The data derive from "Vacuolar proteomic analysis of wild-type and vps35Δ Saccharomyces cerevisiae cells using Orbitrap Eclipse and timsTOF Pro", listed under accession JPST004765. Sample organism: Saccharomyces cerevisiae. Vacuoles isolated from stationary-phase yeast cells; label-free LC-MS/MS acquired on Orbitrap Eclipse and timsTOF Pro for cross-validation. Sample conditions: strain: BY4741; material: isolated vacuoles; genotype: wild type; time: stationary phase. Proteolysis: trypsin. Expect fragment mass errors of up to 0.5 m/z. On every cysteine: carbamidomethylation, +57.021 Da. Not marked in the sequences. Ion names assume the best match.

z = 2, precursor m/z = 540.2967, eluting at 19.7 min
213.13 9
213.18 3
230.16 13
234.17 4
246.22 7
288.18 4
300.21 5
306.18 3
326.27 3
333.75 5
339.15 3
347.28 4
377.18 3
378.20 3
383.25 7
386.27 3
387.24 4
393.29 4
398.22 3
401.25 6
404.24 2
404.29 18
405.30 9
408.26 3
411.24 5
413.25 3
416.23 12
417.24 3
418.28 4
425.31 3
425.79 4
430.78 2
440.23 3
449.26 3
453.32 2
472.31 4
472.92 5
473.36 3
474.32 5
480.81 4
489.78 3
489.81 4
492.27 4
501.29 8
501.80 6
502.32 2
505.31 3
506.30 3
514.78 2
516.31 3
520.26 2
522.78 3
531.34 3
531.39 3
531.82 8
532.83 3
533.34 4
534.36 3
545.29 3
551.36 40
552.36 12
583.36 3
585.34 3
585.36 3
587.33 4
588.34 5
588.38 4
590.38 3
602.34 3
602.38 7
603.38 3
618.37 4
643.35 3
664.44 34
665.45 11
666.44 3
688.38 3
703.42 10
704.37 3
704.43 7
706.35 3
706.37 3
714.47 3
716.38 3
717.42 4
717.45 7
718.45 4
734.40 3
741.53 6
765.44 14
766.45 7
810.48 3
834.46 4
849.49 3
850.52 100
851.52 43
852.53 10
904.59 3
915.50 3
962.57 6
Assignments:
mz,ion
246.22,y2+
347.28,y3+
404.29,y4+
551.36,y5+
664.44,y6+
850.52,y7+
230.16,b2+
416.23,b3+
834.46,b7+
386.27,y4-H2O+
387.24,y4-NH3+
533.34,y5-H2O+
213.13,b2-NH3+
398.22,b3-H2O+
716.38,b6-NH3+
915.50,b8-H2O+
417.24,b3+ 13C
552.36,y5+ 13C
665.45,y6+ 13C
851.52,y7+ 13C
Putative peptide: TQWLFGTVK
Estimated probability: 99%
Modifications: none
Elemental formula: C52H78N12O13
Theoretical neutral mass: 1078.5811 Da
Backbone bonds with an ion: 6 of 8
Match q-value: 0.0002
Protein: Meiotic sister chromatid recombination protein 1 (MSC1, Q03104)
Precursor neutral mass: 1078.579 Da
Order not fixed by the main ion series: T1-Q2, V8-K9